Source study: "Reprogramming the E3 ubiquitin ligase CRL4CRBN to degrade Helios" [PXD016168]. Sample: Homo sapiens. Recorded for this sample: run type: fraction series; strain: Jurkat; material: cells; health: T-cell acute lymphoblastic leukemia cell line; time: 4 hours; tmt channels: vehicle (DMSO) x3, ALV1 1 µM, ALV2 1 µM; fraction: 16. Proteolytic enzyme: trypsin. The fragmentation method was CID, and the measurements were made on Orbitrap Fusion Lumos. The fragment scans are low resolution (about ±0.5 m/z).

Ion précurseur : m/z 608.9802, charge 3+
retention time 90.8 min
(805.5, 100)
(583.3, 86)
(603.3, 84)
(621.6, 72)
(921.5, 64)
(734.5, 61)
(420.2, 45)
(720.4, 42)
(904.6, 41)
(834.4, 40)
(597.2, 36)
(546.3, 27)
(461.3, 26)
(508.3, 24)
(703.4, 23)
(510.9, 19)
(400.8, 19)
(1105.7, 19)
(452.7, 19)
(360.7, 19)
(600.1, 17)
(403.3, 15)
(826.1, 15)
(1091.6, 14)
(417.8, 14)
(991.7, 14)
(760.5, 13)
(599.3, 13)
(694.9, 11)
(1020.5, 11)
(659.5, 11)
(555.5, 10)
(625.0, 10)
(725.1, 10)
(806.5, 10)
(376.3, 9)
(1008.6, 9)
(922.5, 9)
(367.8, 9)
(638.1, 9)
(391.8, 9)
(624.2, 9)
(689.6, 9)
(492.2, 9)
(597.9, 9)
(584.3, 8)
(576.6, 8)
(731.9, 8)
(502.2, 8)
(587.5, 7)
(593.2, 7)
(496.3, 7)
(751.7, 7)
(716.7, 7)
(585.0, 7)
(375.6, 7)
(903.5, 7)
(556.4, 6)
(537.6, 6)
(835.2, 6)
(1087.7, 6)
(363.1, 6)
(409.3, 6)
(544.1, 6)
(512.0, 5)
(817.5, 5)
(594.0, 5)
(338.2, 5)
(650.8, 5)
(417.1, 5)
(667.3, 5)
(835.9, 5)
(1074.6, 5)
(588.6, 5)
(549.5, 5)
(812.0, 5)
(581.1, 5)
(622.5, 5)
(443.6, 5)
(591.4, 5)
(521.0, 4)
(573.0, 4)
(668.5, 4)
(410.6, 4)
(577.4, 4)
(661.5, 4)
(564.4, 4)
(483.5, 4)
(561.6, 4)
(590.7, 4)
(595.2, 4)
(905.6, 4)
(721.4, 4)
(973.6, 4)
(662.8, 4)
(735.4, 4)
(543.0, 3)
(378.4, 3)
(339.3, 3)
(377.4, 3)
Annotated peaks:
420.2 → y4
583.3 → y5
720.4 → y6
834.4 → y7
417.8 → y7++
921.5 → y8
461.3 → y8++
1020.5 → y9
510.9 → y9++
1091.6 → y10
546.3 → y10++
659.5 → y12++
508.3 → b2
734.5 → b4
805.5 → b5
904.6 → b6
991.7 → b7
1105.7 → b8
731.9 → b11++
760.5 → b12++
826.1 → b13++
973.6 → b7-H2O
1087.7 → b8-H2O
403.3 → y4-NH3 or b5++
703.4 → b10++ or y6-NH3
584.3 → y5 iso1
721.4 → y6 iso1
735.4 → b4 iso1
806.5 → b5 iso1
905.6 → b6 iso1
922.5 → y8 iso1
Sequence: [TMT6plex]-YDLIAVSNHYGGMR, probability 99%
Modified residues: a TMT 6/10/11-plex tag on the N-terminus
Chemical formula: C78[13C]4H126N21[15N]O23S
Error: -0.2 ppm
Taxon: Homo sapiens
Measured neutral mass: 1823.919 Da
Residues the ladder does not order: Y1-D2